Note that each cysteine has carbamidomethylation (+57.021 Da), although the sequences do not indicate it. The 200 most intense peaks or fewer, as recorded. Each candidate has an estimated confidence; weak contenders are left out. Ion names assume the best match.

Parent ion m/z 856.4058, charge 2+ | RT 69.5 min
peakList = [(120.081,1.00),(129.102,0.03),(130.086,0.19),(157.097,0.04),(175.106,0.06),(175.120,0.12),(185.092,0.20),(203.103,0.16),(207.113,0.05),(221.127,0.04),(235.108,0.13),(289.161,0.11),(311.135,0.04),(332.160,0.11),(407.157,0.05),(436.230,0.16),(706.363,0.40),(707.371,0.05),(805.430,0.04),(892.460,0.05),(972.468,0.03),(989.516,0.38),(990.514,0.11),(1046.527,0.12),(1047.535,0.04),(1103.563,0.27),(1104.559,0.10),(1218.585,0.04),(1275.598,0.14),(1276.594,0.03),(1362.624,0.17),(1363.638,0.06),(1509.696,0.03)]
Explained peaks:
ion	m/z
immonium F	120.081
int(VG-CO)	129.102
int(VG)	157.097
a_2+	175.106
y_1+	175.120
b_2-H2O+	185.092
b_2+	203.103
int(FS-CO)	207.113
int(FS)	235.108
y_2+	289.161
b_3-H2O+	332.160
int(FSGD)	407.157
y_3+	436.230
y_6+	706.363
y_6+ 13C	707.371
y_7+	805.430
y_8+	892.460
y_9+	989.516
y_9+ 13C	990.514
y_10+	1046.527
y_10+ 13C	1047.535
y_11+	1103.563
y_11+ 13C	1104.559
y_12+	1218.585
y_13+	1275.598
y_13+ 13C	1276.594
y_14+	1362.624
y_14+ 13C	1363.638
y_15+	1509.696
Top hit: TTFSGDGGPSVGNVFNR
Match confidence: 99%
Modifications: none
Molecular formula: C73H110N22O26
Monoisotopic mass: 1710.7962 Da
Precursor mass error: +0.5 ppm
Intensity explained: 93%
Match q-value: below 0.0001
Order not fixed by the main ion series: G12-V14

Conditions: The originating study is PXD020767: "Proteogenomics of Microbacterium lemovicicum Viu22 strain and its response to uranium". The biological material was derived from Microbacterium sp. LEw-1055. Sample details: strain: Viu22. The digesting enzyme was trypsin. Spectra from Q Exactive HF.